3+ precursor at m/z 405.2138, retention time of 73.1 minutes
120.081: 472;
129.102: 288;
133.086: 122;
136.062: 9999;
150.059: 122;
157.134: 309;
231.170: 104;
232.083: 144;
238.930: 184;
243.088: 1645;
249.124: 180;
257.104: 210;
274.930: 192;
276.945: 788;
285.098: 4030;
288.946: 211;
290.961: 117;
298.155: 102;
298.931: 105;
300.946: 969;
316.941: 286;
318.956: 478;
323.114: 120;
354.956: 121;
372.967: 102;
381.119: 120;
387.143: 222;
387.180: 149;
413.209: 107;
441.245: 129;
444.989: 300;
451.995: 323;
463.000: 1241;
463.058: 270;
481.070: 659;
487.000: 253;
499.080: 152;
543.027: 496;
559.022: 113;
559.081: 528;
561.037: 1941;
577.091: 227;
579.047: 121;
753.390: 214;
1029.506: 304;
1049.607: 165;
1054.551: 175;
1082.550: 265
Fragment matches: 753.390 [y5+] | 1029.506 [y7+] | 157.134 [a2+] | 120.081 [imm. F]
Possible peptides:
1. AIFEKWKEY (90%)
Formula: C60H84N12O15
Monoisotopic mass: 1212.6179 Da
Precursor mass error: +1.4 ppm
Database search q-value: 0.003
Organism: Homo sapiens

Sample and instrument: The sample was sourced from Homo sapiens. Conditions of this sample: material: primary tumor tissue (colon); clinical group: colorectal adenocarcinoma; extract: HLA class I peptides (W6/32 immunoprecipitation). The analysis was done without digesting the sample with a protease. Spectra from Orbitrap Ascend.